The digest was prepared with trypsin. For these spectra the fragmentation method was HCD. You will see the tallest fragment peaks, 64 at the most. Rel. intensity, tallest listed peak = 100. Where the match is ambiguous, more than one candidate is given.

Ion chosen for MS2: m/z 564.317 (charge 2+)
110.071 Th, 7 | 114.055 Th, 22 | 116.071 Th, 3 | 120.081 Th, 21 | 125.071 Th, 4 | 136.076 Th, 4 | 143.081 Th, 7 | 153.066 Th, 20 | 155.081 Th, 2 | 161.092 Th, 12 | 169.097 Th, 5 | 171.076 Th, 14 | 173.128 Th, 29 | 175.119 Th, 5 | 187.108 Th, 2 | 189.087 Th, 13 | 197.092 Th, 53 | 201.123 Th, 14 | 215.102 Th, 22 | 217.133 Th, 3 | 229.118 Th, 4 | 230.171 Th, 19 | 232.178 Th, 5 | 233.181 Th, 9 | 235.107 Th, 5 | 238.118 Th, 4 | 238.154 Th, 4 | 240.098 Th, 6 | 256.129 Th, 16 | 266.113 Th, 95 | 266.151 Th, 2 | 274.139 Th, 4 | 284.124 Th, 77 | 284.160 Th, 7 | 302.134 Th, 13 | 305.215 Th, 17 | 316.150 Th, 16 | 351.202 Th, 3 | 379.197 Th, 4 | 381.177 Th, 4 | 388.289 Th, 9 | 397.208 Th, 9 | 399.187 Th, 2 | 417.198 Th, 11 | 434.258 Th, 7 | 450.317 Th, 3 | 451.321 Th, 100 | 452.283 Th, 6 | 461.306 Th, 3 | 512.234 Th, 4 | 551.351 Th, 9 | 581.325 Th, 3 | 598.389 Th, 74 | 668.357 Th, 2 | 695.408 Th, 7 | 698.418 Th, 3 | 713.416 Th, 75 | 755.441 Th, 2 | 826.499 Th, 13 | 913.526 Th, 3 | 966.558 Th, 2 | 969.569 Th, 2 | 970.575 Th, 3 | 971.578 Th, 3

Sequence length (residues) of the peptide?
The peptide is 7 residues long.

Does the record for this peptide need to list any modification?
Yes. Modification(s): acetylation on the N-terminus and a TMTpro tag on K7.

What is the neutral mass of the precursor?
That works out to 1126.619 Da: (m/z − 1.00728) × 2.

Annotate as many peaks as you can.
451.321 -> y1, 598.389 -> y2, 713.416 -> y3, 826.499 -> y4, 913.526 -> y5, 114.055 -> b1, 215.102 -> b2, 302.134 -> b3, 695.408 -> y3-H2O, 197.092 -> b2-H2O, 284.124 -> b3-H2O, 397.208 -> b4-H2O, 512.234 -> b5-H2O, 187.108 -> a2, 274.139 -> a3, 161.092 -> TS-CO internal, 171.076 -> TS-H2O internal, 173.128 -> SL-CO internal, 189.087 -> TS internal, 201.123 -> SL internal, 229.118 -> LD internal, 316.150 -> SLD internal, 417.198 -> TSLD internal, 120.081 -> immonium F, 305.215 -> intact tag

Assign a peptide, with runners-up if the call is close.
* [+42.0106]-ATSLDFK[+304.2071] | 0.99

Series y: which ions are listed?
y1, y2, y3, y4 and y5.

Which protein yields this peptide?
NTF2-related export protein 2 (NXT2, Q9NPJ8), residues 2 to 8.

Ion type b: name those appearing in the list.
b1, b2 and b3.

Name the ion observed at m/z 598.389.
m/z 598.389 represents y2, namely the last 2 residues (FK), charge 1+.